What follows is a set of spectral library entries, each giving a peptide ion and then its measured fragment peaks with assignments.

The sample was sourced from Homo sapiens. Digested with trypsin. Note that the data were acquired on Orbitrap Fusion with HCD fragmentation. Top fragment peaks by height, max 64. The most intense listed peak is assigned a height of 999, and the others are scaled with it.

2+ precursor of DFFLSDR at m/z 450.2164
120.081|709 <imm(F)>;129.102|43;
130.065|55;136.076|66;
141.102|29;158.093|99 <y1-17>;
159.092|31;159.112|25;
170.047|23;173.452|39;
175.072|29 <int(SD-28)>;175.087|136;
175.119|414 <y1>;177.102|30;
186.088|24;187.107|24;
187.144|30;190.087|50;
191.082|39;195.088|28;
197.129|33;201.123|353 <int(LS)>;
203.066|29 <int(SD)>;217.097|90;
229.118|82;233.164|132 <int(FL-28)>;
235.108|999 <a2>;245.091|43 <b2-18>;
255.145|94;257.139|33;
261.159|69 <int(FL)>;263.103|180 <b2>;
272.171|64;273.119|46 <y2-17>;
282.182|27;285.133|130;
290.144|26 <y2>;305.161|36;
322.188|126;337.150|29;
344.204|29;354.155|32;
360.152|115 <y3-17>;371.241|39;
372.168|37;377.178|319 <y3>;
402.247|37;453.223|38;
471.231|57;472.254|48 <y4-18>;
473.237|55 <y4-17>;484.322|59;
490.263|556 <y4>;549.314|58;
564.314|91;571.358|285;
619.318|42 <y5-18>;620.309|41 <y5-17>;
628.527|25;637.330|778 <y5>;
670.426|253;674.328|25;
675.338|43;732.378|35
Posterior probability: 99%